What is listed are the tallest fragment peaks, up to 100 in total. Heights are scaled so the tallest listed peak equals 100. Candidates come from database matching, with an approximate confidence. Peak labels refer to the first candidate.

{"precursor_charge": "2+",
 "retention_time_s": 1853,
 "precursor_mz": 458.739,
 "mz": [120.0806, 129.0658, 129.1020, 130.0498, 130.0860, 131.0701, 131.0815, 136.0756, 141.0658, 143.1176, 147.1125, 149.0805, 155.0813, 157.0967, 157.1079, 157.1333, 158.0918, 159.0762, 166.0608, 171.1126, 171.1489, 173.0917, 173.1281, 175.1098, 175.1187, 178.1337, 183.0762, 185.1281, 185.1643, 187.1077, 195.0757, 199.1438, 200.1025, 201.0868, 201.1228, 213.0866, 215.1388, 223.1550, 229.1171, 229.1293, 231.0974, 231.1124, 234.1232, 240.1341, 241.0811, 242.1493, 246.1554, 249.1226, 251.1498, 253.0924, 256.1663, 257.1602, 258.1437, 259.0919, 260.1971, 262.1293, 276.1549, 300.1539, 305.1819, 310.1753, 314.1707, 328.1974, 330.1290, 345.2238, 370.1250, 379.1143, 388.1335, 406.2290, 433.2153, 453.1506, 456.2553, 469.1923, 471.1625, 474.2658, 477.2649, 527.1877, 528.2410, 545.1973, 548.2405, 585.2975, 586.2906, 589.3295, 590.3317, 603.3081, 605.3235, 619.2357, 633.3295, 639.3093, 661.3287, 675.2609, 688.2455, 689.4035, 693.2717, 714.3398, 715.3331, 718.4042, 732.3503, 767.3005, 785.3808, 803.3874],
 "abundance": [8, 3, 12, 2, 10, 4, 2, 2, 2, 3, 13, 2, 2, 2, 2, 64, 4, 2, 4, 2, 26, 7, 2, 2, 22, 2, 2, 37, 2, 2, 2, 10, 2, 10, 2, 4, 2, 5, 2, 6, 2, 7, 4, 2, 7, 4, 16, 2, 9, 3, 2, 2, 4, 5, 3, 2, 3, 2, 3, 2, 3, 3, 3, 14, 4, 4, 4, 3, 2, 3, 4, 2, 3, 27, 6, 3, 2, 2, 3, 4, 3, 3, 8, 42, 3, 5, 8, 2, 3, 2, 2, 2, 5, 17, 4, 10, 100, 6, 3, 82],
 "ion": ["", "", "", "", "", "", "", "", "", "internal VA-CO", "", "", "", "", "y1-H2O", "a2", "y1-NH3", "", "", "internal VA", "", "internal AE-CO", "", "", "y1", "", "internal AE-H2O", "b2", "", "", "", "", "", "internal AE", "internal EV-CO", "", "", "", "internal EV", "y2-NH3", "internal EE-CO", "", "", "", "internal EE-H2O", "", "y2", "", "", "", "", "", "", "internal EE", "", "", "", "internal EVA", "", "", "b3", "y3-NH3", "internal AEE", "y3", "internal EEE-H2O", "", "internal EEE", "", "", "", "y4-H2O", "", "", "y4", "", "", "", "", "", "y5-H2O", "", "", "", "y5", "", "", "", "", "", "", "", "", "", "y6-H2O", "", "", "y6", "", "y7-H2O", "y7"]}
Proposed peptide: LAEEEVAR [99%]
Mods: none
Formula: C38H65N11O15
Explained intensity: 64%
Backbone bonds with an ion: 7 of 7
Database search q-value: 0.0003
Protein: OTU domain-containing protein (AXG93_2318s1250, A0A176VN84)
Location: 71-78
Neutral mass: 915.463 Da
Residues whose order the peaks leave open: none
Likely interfering peptide: VVLQATGTK/2 at m/z 458.78, with y1 147.11, b2 199.14, y3 305.18, y4 406.23, y5 477.26, y6 605.32, y7 718.40

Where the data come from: Origin (species): Marchantia polymorpha. The protease here was trypsin. Instrument and fragmentation method: Orbitrap Exploris 480, HCD.